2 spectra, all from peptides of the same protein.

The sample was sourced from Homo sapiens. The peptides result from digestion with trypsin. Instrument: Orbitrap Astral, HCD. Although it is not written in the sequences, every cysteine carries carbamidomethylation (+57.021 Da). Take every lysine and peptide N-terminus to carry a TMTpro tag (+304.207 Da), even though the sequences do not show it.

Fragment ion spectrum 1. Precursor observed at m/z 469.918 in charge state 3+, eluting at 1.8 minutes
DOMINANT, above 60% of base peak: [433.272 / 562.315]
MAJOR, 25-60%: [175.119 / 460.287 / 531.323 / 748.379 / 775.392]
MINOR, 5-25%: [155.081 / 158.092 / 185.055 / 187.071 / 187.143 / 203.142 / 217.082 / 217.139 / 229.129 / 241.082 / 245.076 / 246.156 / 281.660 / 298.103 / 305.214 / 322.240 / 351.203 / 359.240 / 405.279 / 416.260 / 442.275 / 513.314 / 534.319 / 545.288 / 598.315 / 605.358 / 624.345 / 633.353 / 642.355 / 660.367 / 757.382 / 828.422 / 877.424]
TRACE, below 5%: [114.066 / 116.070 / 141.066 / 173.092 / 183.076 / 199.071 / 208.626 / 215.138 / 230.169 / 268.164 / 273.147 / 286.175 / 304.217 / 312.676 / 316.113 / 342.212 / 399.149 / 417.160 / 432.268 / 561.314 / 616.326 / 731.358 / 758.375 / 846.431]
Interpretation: QEADEATLAR
Match probability: 0.99
Fragment ions: y1 (175.119), y2 (246.156), y3 (359.240), y4 (460.287), y5 (531.323), y6 (660.367), y7 (775.392), y8 (846.431), b1 (433.272), b2 (562.315), b3 (633.353), b4 (748.379), b5 (877.424), y1-NH3 (158.092), y2-NH3 (229.129), y3-NH3 (342.212), y4-H2O (442.275), y5-H2O (513.314), y6-H2O (642.355), y7-H2O (757.382), y8-H2O (828.422), b2-NH3 (545.288), b3-NH3 (616.326), b4-NH3 (731.358), a1 (405.279), a2 (534.319), a3 (605.358), internal-AT-H2O (155.081), internal-AT (173.092), internal-AD (187.071), internal-TL-CO (187.143), internal-TL (215.138), internal-DE-CO (217.082), internal-DE (245.076), internal-ATL-H2O (268.164), internal-ATL (286.175), internal-EAD-H2O (298.103), internal-EAD (316.113), internal-DEAT (417.160), cleaved tag (305.214)

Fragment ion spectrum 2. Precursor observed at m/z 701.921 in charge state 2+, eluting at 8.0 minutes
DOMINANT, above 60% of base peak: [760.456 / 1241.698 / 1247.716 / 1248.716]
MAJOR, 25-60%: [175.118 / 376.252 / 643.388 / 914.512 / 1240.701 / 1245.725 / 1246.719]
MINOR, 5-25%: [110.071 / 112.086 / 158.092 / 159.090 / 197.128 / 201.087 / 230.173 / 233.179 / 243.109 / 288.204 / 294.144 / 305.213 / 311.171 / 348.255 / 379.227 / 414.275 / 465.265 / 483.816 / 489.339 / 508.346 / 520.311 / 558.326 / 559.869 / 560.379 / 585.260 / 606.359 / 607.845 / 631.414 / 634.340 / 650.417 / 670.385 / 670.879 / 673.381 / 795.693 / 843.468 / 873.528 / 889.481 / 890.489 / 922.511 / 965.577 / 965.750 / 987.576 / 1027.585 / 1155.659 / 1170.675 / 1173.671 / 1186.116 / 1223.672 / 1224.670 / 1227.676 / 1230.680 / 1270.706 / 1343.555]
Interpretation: ALAAELNQLR
Match probability: 0.99
Fragment ions: y1 (175.118), y2 (288.204), y5 (643.388), y7 (843.468), y8 (914.512), y9 (1027.585), b1 (376.252), b2 (489.339), b3 (560.379), b4 (631.414), b5 (760.456), b6 (873.528), b7 (987.576), y1-NH3 (158.092), a1 (348.255), Imm-R-NH3 (112.086), cleaved tag (305.213)

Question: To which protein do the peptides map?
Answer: Glial fibrillary acidic protein (GFAP, P14136).

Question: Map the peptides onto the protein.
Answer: ALAAELNQLR (96-105), QEADEATLAR (174-183).

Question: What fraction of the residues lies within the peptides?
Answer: The coverage comes to 20 of 432 residues, or 5%.